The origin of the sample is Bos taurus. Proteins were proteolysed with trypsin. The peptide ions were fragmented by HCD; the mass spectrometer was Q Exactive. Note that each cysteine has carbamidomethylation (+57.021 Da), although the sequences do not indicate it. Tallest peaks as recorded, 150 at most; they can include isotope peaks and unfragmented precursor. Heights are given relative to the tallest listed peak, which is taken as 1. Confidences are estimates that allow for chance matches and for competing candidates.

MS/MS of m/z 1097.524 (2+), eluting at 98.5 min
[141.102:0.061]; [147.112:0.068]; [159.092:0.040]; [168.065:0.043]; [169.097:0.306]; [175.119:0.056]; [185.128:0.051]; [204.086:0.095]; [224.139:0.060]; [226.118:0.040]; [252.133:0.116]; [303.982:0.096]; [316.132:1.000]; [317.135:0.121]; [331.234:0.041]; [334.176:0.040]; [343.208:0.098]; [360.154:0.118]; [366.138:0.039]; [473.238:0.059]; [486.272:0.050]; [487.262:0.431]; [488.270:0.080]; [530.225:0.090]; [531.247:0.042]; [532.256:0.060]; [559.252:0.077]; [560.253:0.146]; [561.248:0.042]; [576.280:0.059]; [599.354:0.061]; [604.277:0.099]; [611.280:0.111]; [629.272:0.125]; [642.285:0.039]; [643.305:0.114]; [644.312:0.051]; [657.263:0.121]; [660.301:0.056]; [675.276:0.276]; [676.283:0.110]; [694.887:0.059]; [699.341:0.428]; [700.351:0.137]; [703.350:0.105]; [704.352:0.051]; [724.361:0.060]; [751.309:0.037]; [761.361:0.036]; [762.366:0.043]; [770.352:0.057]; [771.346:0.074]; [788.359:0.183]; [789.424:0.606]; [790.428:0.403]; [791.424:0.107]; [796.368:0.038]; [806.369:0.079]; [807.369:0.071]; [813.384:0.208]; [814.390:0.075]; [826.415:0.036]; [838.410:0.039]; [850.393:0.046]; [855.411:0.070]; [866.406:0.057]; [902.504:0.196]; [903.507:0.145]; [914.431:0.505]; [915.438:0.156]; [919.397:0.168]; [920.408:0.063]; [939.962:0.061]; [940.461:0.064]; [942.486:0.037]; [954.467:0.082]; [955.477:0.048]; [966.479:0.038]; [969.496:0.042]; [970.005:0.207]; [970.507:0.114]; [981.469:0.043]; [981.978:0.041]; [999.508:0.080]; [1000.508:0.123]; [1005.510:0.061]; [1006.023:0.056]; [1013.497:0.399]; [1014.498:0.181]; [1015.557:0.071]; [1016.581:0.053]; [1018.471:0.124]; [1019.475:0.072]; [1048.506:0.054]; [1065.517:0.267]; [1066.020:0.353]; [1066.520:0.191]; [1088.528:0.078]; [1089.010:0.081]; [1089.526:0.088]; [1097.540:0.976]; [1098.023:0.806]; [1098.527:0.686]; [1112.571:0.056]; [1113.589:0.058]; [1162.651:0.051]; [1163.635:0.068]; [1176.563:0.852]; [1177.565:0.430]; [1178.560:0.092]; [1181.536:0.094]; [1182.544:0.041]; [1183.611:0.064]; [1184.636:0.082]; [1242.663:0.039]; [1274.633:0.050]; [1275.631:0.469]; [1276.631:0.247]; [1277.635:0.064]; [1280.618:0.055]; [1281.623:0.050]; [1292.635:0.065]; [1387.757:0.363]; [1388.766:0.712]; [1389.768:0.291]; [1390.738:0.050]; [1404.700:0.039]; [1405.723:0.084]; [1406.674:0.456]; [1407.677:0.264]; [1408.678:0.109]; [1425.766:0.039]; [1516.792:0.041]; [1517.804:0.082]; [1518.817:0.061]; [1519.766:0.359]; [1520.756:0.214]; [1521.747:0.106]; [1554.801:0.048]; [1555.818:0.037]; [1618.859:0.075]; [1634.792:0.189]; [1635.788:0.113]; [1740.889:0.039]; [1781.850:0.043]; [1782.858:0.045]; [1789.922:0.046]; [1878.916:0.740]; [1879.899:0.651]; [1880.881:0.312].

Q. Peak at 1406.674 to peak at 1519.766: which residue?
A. The gap equals 113.092 and corresponds to leucine or isoleucine (L/I), which has a residue mass of 113.084.

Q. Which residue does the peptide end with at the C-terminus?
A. Arginine, symbol R.

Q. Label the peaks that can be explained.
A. 175.119 = y1 | 343.208 = y3 | 487.262 = y5 | 699.341 = y7 | 813.384 = y8 | 914.431 = y9 | 1013.497 = y10 | 1176.563 = y11 | 1275.631 = y12 | 1406.674 = y13 | 1519.766 = y14 | 1634.792 = y15 | 1781.850 = y16 | 1878.916 = y17 | 939.962 = y17^2+ | 169.097 = b2 | 316.132 = b3 | 560.253 = b5 | 675.276 = b6 | 788.359 = b7 | 919.397 = b8 | 1018.471 = b9 | 1181.536 = b10 | 252.133 = b3-CH4SO | 611.280 = b6-CH4SO | 657.263 = b6-H2O | 724.361 = b7-CH4SO | 770.352 = b7-H2O | 855.411 = b8-CH4SO | 141.102 = a2 | 532.256 = a5 | 1065.517 = precursor-CH4SO^2+ | 1089.010 = precursor-NH3^2+ | 360.154 = int PFD | 473.238 = int PFDL | 604.277 = int PFDLM | 703.350 = int PFDLMV | 317.135 = b3 iso1 | 488.270 = y5 iso1 | 676.283 = b6 iso1 | 700.351 = y7 iso1 | 704.352 = int PFDLMV iso1 | 814.390 = y8 iso1 | 915.438 = y9 iso1 | 920.408 = b8 iso1 | 940.461 = y17^2+ iso1 | 1014.498 = y10 iso1 | 1019.475 = b9 iso1 | 1066.020 = precursor-CH4SO^2+ iso1 | 1066.520 = precursor-CH4SO^2+ iso2 | 1177.565 = y11 iso1 | 1178.560 = y11 iso2 | 1182.544 = b10 iso1 | 1276.631 = y12 iso1 | 1277.635 = y12 iso2 | 1407.677 = y13 iso1 | 1408.678 = y13 iso2 | 1520.756 = y14 iso1 | 1521.747 = y14 iso2 | 1635.788 = y15 iso1 | 1782.858 = y16 iso1

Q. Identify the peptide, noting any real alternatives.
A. PAM[Oxidation]PFDLMVYVTNPDGSPAR 98%

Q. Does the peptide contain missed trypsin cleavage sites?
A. There are none.